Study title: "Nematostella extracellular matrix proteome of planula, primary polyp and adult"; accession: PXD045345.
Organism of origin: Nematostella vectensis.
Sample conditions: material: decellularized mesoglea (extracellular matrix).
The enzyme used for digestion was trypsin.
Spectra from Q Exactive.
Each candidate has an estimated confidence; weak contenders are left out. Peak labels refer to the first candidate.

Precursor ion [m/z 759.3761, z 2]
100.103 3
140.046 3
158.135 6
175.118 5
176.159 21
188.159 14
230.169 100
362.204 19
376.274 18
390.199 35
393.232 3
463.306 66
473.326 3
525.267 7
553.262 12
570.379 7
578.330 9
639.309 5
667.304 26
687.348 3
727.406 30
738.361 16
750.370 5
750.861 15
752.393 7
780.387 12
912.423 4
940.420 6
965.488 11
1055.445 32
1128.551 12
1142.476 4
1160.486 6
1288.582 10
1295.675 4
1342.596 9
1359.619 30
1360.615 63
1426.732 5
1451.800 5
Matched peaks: y1 = 376.27 | y2 = 463.31 | y3 = 578.33 | y4 = 738.36 | y6 = 965.49 | y7 = 1128.55 | b1 = 390.20 | b2 = 553.26 | b3 = 667.30 | b4 = 780.39 | b5 = 940.42 | b6 = 1055.45 | b7 = 1142.48 | a1 = 362.20 | a2 = 525.27 | a3 = 639.31 | a4 = 752.39 | a5 = 912.42 | precursor-H2O++ = 750.37 | precursor-NH3++ = 750.86 | tag ion = 230.17
Candidate peptides:
- [TMT6plex]-C[Carbamidomethyl]YNLC[Carbamidomethyl]DSK[TMT6plex] 99%
Source protein: Uncharacterized protein (NEMVEDRAFT_v1g54197, A7SB26)
Protein positions: 13-20
Taxon: Nematostella vectensis